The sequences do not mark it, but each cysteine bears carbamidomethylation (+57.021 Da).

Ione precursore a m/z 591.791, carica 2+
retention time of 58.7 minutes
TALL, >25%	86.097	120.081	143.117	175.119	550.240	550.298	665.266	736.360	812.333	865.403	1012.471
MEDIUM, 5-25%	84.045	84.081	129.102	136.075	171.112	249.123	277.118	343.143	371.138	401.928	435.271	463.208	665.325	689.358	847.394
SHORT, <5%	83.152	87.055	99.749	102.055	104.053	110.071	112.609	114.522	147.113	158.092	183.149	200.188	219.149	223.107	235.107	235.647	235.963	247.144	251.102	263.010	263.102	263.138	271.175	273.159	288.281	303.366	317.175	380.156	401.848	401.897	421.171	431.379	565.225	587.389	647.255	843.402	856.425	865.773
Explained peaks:
175.119  y1
435.271  y3
550.298  y4
665.325  y5
736.360  y6
865.403  y7
1012.471  y8
171.112  b2
158.092  y1-NH3
271.175  y2-NH3
847.394  y7-H2O
143.117  a2
219.149  internal-VF-CO
235.107  internal-DF-CO
247.144  internal-VF
249.123  internal-FE-CO
263.102  internal-DF
277.118  internal-FE
84.045  imm. E-H2O
86.097  imm. L/I
102.055  imm. E
120.081  imm. F
Match: AVFEADDFIR
P(correct): 99%
Runners-up: none
Modifications: none
Calculated mass: 1181.5717 Da
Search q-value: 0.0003
From protein: Family C2 unassigned peptidase (C02 family) (A0A3Q0KBN6)
Organism: Schistosoma mansoni
Neutral mass: 1181.567 Da
Residues the ladder does not order: A1-V2, F8-I9

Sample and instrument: The sample originates from Schistosoma mansoni. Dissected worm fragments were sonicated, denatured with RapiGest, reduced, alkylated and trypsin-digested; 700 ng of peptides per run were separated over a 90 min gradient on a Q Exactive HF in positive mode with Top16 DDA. Experimental condition: material: esophageal fragment of adult worm; time: adult, 45 days after mouse infection. Cleaved with trypsin. The experiment used Q Exactive HF as its mass spectrometer.